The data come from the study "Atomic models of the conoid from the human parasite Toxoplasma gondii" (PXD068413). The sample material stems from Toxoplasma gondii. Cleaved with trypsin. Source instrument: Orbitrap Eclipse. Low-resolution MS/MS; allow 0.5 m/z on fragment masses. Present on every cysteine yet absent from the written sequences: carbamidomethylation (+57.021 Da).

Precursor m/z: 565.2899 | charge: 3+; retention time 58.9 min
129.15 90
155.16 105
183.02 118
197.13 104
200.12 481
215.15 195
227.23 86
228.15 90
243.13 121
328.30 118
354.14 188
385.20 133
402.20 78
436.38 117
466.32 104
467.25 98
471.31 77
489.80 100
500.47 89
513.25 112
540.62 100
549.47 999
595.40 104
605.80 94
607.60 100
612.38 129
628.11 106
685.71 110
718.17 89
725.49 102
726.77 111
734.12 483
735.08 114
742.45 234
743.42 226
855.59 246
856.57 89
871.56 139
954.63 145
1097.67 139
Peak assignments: y3 +YRK = 466.32, y4 +E = 595.40, y5 +F = 742.45, y6 +I = 855.59, y7 +V = 954.63, y10^2 +DGQ = 628.11, y11^2 +D = 685.71, y12^2 +P = 734.12, y12^3 = 489.80, b2 +NL = 228.15, b6 = 612.38, y1-18 = 129.15, a2 = 200.12, y6 isotope = 856.57
Rank 1: NLPDDGQVIFEYRK
How sure: 99%
Chemical formula: C76H116N20O24 | Calculated mass: 1692.8471 Da | Explained intensity: 39% | Cleavages seen: 9 of 13 | Protein match: Rhoptry neck protein RON8 (RON8, S8F1T4) | Protein's organism: Toxoplasma gondii | Precursor neutral mass: 1692.848 Da | Residues whose order the peaks leave open: N1-L2, D5-G6, Y12-K14